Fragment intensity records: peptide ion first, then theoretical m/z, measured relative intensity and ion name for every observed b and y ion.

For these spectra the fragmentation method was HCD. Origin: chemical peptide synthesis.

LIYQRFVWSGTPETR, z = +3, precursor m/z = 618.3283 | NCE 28
```
Peak: 175.119 / 1 = y1
Peak: 227.175 / 14 = b2
Peak: 251.635 / 6 = y4(2+)
Peak: 276.167 / 8 = y2
Peak: 390.239 / 1 = b3
Peak: 405.209 / 1 = y3
Peak: 411.237 / 3 = b6(2+)
Peak: 460.771 / 1 = b7(2+)
Peak: 467.225 / 2 = y8(2+)
Peak: 502.262 / 19 = y4
Peak: 553.811 / 3 = b8(2+)
Peak: 597.327 / 2 = b9(2+)
Peak: 603.310 / 3 = y5
Peak: 660.331 / 16 = y6
Peak: 668.344 / 3 = y11(2+)
Peak: 674.398 / 2 = b5
Peak: 732.373 / 9 = y12(2+)
Peak: 747.363 / 23 = y7
Peak: 813.905 / 100 = y13(2+)
Peak: 821.467 / 5 = b6
Peak: 870.447 / 10 = y14(2+)
Peak: 920.535 / 15 = b7
Peak: 933.442 / 15 = y8
Peak: 1106.615 / 3 = b8
```

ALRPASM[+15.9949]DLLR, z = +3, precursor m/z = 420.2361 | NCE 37
```
Peak: 175.119 / 100 = y1
Peak: 185.128 / 10 = b2
Peak: 288.203 / 45 = y2
Peak: 341.230 / 37 = b3
Peak: 401.287 / 54 = y3
Peak: 438.282 / 6 = b4
Peak: 509.319 / 28 = b5
Peak: 516.314 / 58 = y4
Peak: 537.790 / 2 = y9(2+)
Peak: 596.352 / 20 = b6
Peak: 821.419 / 1 = y7
Peak: 858.414 / 1 = b8
```

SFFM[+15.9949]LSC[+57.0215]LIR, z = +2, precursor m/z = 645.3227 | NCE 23
```
Peak: 175.119 / 15 = y1
Peak: 235.108 / 15 = b2
Peak: 288.203 / 7 = y2
Peak: 382.176 / 11 = b3
Peak: 401.287 / 4 = y3
Peak: 454.738 / 3 = y7(2+)
Peak: 528.272 / 100 = y8(2+)
Peak: 529.212 / 14 = b4
Peak: 561.318 / 11 = y4
Peak: 601.807 / 6 = y9(2+)
Peak: 642.296 / 12 = b5
Peak: 648.350 / 36 = y5
Peak: 729.328 / 4 = b6
Peak: 761.434 / 25 = y6
Peak: 908.469 / 21 = y7
Peak: 1002.442 / 3 = b8
Peak: 1055.538 / 19 = y8
Peak: 1115.526 / 8 = b9
```